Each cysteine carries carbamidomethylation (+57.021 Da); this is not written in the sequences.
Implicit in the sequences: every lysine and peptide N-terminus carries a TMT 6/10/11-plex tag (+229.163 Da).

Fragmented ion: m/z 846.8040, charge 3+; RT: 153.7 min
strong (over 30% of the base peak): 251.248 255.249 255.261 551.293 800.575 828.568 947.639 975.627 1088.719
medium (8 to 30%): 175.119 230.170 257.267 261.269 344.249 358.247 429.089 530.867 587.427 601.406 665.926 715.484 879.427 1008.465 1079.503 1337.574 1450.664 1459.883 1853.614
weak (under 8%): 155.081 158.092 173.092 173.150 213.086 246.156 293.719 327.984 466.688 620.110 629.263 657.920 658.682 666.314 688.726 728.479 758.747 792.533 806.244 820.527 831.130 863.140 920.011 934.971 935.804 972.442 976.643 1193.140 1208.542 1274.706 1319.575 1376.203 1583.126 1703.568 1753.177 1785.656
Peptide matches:
#1 KQLFLLEEAEGGVDQFTR 0.99
Chemical formula: C109[13C]8H186N26[15N]2O34
Calculated monoisotopic mass: 2537.3895 Da
Precursor mass error: +0.3 ppm
Bonds covered: 13 of 17
Order not shown by the fragments: G11-V13, Q15-T17
Fragment assignments: y1+ 175.119, y4+ 551.293, y5+ 666.314, y8+ 879.427, y9+ 1008.465, y10+ 1079.503, y11+ 1208.542, y12+ 1337.574, y13+ 1450.664, b1+ 587.427, b2+ 715.484, b2++ 358.247, b3+ 828.568, b4+ 975.627, b5+ 1088.719, b6++ 601.406, b7++ 665.926, b8+ 1459.883, y1-NH3+ 158.092, y12-H2O+ 1319.575, a3+ 800.575, a4+ 947.639, tag ion 230.170

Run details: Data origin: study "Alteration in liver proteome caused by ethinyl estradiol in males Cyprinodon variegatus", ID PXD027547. Material from Cyprinodon variegatus was analysed. Experimental condition: run type: fraction series; material: liver; sex: male; TMT mix: 5 ethinyl estradiol 100 ng/L pools and 5 solvent control (DMSO) pools; time: 7 days exposure. Protein cleavage by trypsin. Acquired on LTQ Orbitrap Elite.